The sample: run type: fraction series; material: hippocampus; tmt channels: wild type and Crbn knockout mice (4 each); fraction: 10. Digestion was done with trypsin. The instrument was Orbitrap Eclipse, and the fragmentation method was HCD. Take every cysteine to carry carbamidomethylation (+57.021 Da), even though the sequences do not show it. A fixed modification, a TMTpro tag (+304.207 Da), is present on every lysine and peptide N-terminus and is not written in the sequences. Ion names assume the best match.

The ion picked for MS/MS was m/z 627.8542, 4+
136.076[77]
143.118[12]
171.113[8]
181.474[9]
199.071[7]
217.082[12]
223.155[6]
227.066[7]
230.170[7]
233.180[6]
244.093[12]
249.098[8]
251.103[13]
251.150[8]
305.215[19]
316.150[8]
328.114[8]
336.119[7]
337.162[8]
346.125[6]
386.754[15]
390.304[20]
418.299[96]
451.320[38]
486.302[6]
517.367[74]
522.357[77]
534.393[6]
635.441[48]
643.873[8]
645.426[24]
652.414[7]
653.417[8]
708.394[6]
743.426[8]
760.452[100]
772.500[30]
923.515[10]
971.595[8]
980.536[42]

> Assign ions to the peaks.
451.32	y1 +K
522.36	y2 +A
635.44	y3 +L
772.50	y4 +H
386.75	y4++
971.60	y6 +AQ
486.30	y6++
643.87	y9++ +SEV
708.39	y10++ +E
418.30	b1 +L
517.37	b2 +V
645.43	b3 +Q
760.45	b4 +D
923.52	b5 +Y
980.54	b6 +G
743.43	b4-NH3
390.30	a1
143.12	internal-GL-CO
171.11	internal-GL
199.07	internal-ES-H2O
217.08	internal-ES
223.16	internal-HL-CO
244.09	internal-QD
251.15	internal-HL
316.15	internal-SEV
328.11	internal-ESE-H2O
336.12	internal-DYG
337.16	internal-AQH
346.13	internal-ESE
136.08	immonium Y
305.22	whole tag

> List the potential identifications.
LVQDYGLESEVAQHLAK
Match confidence: 99%

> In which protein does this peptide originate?
Glycerol-3-phosphate dehydrogenase, mitochondrial (Gpd2, Q64521, Mus musculus), residues 483 to 499.

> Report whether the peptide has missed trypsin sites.
Zero missed sites.

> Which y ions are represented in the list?
y1, y2, y3, y4, y6, y9 and y10.

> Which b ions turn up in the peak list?
b1, b2, b3, b4, b5 and b6.